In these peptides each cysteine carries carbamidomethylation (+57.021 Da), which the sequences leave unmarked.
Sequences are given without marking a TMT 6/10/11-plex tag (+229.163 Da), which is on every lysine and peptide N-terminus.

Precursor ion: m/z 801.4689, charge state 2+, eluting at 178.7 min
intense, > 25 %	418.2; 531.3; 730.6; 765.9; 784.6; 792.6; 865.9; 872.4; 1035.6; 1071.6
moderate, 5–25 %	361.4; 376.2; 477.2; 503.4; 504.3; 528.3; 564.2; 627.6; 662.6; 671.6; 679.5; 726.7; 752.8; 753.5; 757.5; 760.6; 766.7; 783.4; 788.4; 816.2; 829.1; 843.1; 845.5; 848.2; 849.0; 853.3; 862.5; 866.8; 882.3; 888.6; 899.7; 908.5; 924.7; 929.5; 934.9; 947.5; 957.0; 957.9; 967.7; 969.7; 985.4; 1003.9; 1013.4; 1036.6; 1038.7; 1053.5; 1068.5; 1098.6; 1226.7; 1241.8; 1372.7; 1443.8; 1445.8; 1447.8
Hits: {"MGLPEDLIQK": "confident, 99%"}
PTMs: only the fixed ones; Formula: C66[13C]8H126N14[15N]2O20S; Calculated mass: 1600.9264 Da; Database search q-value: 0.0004; From protein: Fatty acid-binding protein, liver (Fabp1, P02692); Location: 22-31; Protein's organism: Rattus norvegicus; Precursor neutral mass: 1600.923 Da; Cleavage: one end was not made by the enzyme
Peak labels: 376.2 [y(1)], 418.2 [b(2)], 503.4 [a(3)], 504.3 [y(2)], 531.3 [b(3)], 730.6 [y(4)], 757.5 [b(5)], 792.6 [p-H2O++], 845.5 [y(5)], 872.4 [b(6)], 985.4 [b(7)], 1053.5 [y(7)-H2O], 1071.6 [y(7)], 1098.6 [b(8)], 1226.7 [b(9)], 1241.8 [y(9)]

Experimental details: Organism of origin: Rattus norvegicus. The sample: strain: Han Wistar (RjHan:WI); time: 12 weeks on diet; diet: CDAA and CSAA animals mixed in one TMT plex. The digesting enzyme was trypsin. Acquisition: CID on Orbitrap Fusion Lumos. Low-resolution MS/MS; allow 0.5 m/z on fragment masses.